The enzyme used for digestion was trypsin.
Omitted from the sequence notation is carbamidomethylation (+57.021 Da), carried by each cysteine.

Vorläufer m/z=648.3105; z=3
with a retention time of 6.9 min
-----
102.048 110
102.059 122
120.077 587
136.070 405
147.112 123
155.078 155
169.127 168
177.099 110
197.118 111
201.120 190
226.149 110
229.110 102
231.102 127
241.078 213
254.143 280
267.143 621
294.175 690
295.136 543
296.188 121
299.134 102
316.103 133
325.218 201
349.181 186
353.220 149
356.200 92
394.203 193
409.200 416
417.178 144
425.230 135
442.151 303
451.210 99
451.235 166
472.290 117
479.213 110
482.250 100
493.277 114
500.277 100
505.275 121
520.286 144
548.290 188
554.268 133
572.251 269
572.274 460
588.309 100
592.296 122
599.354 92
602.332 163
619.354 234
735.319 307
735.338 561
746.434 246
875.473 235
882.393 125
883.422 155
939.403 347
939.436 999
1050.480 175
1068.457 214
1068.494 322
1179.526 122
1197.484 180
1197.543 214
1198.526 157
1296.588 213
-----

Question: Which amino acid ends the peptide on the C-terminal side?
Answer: K, lysine.

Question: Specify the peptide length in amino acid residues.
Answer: Number of residues: 16.

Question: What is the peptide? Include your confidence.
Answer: FFVGPVVEEGFYYDFK (99%)

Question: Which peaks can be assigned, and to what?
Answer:
147.112 y1
294.175 y2
409.200 y3
572.274 y4
735.338 y5
882.393 y6
939.436 y7
1068.457 y8
1197.484 y9
1296.588 y10
295.136 b2
394.203 b3
451.235 b4
548.290 b5
746.434 b7
875.473 b8
554.268 y4-H2O
1050.480 y8-H2O
1179.526 y9-H2O
120.077 a1
267.143 a2
520.286 a5
155.078 int GP
353.220 int VGPV

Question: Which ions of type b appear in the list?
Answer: b2, b3, b4, b5, b7 and b8.